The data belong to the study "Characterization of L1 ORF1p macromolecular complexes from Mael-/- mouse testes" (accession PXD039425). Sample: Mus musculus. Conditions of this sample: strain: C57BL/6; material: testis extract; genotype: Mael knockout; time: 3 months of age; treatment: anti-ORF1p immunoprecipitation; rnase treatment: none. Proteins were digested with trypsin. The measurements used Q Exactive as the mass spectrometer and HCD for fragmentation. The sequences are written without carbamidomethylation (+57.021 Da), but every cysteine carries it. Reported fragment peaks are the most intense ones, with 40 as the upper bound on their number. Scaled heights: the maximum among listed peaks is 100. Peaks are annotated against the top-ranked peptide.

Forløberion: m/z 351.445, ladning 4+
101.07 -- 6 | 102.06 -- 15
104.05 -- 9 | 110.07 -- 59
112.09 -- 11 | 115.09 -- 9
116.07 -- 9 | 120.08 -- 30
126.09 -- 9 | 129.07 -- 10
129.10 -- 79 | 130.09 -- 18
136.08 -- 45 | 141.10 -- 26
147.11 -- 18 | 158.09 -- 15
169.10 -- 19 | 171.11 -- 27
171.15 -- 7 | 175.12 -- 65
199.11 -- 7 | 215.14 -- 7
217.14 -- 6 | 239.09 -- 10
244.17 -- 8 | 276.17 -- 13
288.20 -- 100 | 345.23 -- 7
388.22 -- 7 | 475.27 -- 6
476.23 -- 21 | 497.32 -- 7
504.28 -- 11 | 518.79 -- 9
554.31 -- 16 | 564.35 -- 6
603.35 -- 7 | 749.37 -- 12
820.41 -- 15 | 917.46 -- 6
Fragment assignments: H immonium = 110.07; R-17 immonium = 112.09; y1-17 = 158.09; a2 = 171.11; y1 = 175.12; b2 = 199.11; y2 = 288.20; y8(2+) = 475.27; y9(2+) = 518.79; y10(2+) = 554.31
Likeliest peptide: TPPASPHRVGDLR
ID confidence: 0.99
Molecular formula: C60H99N21O18
Bond coverage: 6 of 12
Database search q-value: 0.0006
Precursor neutral mass: 1401.751 Da
Order taken from the database: T1-P2, P6-D11